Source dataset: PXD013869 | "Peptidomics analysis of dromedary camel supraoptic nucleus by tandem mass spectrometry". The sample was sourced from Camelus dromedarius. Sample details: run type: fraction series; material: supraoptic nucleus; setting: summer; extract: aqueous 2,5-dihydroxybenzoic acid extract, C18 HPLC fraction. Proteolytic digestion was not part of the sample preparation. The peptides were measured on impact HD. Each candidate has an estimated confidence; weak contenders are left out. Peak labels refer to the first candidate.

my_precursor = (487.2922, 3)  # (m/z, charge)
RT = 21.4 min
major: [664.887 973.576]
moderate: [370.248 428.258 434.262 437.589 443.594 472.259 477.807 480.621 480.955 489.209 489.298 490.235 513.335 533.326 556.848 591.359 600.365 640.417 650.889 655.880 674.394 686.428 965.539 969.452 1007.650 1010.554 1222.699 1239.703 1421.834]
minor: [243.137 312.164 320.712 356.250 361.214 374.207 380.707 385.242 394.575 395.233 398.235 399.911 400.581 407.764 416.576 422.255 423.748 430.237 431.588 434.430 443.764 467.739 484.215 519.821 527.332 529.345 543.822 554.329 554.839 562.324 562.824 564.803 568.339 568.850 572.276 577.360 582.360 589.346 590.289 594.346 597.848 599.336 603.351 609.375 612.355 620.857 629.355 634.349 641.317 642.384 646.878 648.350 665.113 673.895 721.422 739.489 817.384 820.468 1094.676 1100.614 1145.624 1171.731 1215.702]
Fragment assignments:
y6 634.349
y8 820.468
y11²⁺ 609.375
y12²⁺ 673.895
b2 243.137
b5 640.417
b5²⁺ 320.712
b6 739.489
b6²⁺ 370.248
b8²⁺ 477.807
b9²⁺ 513.335
b10²⁺ 556.848
b11²⁺ 600.365
b12²⁺ 664.887
b9-H2O 1007.650
b10-H2O 1094.676
b11-H2O²⁺ 591.359
b12-H2O²⁺ 655.880
SKAS internal 374.207
ERIK internal 527.332
Sequence: IERIKVSKASSEL
Reliability: 99%
Formula: C63H114N18O21; Monoisotopic mass: 1458.8406 Da; Precursor mass error: +9.7 ppm; Measured neutral mass: 1458.855 Da